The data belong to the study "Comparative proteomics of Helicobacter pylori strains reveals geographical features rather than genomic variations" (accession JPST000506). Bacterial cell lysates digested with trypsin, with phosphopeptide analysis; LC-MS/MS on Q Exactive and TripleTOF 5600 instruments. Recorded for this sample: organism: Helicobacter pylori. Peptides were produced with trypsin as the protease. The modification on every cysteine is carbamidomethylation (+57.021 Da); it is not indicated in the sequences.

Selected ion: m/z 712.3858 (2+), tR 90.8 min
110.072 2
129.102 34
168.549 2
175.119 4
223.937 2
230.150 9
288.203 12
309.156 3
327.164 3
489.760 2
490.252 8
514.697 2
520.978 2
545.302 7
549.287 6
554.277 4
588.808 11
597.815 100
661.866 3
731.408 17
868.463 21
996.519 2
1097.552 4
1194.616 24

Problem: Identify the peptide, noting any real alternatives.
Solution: TKPTQHSVQELR (99%)

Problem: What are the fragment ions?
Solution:
- H immonium, 110.072
- y1, 175.119
- b2, 230.150
- y2, 288.203
- internal-PTQ-H2O, 309.156
- internal-PTQ, 327.164
- y8-H2O++, 489.760
- y8-NH3++, 490.252
- y4, 545.302
- y9++, 549.287
- y10-H2O++, 588.808
- y10++, 597.815
- y11++, 661.866
- y6, 731.408
- y7, 868.463
- y8, 996.519
- y9, 1097.552
- y10, 1194.616

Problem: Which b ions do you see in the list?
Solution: b2.

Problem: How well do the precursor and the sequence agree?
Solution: The calculated m/z comes out at 712.3862, for an error of -0.6 ppm.

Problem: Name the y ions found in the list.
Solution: y1, y2, y4, y6, y7, y8, y9, y10 and y11.